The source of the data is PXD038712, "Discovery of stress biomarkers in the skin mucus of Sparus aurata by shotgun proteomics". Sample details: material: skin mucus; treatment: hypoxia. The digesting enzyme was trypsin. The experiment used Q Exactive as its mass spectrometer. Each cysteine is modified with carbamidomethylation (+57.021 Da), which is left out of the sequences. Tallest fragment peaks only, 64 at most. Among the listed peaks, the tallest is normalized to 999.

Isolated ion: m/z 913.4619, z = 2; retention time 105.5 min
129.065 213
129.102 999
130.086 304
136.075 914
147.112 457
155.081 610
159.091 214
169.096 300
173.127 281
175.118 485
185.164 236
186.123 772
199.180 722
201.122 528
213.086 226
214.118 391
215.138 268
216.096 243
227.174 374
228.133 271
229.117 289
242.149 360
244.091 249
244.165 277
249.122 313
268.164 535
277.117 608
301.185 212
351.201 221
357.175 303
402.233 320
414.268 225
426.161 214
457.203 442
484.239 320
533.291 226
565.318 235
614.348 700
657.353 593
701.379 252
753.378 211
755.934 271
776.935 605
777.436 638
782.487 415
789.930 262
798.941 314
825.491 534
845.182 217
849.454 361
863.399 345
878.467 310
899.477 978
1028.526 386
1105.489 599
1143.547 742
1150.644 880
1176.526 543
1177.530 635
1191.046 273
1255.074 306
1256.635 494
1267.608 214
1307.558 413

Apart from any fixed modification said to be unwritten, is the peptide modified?
The answer is no.

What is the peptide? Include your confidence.
NVQDLLDEPTSPLQEK (confidence 99%)

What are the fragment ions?
y1-H2O: 129.102
y1-NH3: 130.086
y1: 147.112
a2: 186.123
b2: 214.118
internal QDL: 357.175
b4: 457.203
y5: 614.348
y6: 701.379
y8: 899.477
y9: 1028.526
y10: 1143.547
y11: 1256.635

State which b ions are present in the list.
b2 and b4.